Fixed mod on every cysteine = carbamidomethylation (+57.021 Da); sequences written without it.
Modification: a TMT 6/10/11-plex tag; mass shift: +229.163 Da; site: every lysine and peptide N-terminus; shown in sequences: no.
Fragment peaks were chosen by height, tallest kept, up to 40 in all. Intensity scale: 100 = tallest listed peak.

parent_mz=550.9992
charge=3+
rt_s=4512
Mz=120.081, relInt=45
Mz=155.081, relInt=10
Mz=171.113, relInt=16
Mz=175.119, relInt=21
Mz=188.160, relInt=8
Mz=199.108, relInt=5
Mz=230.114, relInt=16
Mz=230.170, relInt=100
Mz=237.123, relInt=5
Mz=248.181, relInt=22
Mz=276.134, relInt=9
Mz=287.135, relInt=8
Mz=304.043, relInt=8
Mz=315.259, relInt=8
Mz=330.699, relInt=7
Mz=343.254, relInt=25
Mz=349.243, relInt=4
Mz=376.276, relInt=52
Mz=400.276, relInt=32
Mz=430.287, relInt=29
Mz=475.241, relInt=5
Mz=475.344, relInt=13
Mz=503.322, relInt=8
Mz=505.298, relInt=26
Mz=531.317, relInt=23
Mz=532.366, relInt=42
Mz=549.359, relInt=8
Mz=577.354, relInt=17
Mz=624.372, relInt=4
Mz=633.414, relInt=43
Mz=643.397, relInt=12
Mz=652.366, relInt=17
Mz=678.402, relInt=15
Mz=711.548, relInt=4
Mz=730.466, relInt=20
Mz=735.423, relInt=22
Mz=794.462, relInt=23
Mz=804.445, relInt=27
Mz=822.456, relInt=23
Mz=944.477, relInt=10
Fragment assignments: 376.276 = y_1, 475.344 = y_2, 532.366 = y_3, 633.414 = y_4, 730.466 = y_5, 343.254 = b_1, 430.287 = b_2, 577.354 = b_3, 678.402 = b_4, 735.423 = b_5, 822.456 = b_6, 804.445 = b_6-H2O, 315.259 = a_1, 549.359 = a_3, 794.462 = a_6, 171.113 = internal PT-CO, 199.108 = internal PT, 120.081 = Imm-F, 230.170 = whole tag
Candidates:
1. ISFTGSVPTGVK: confident
Elemental formula: C70[13C]8H129N15[15N]2O21
Share of listed intensity explained: 67%

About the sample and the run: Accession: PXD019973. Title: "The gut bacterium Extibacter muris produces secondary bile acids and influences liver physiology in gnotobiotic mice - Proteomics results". Sample organism: Mus musculus. Recorded for this sample: material: liver. enzyme=trypsin. For these measurements the instrument was Q Exactive HF.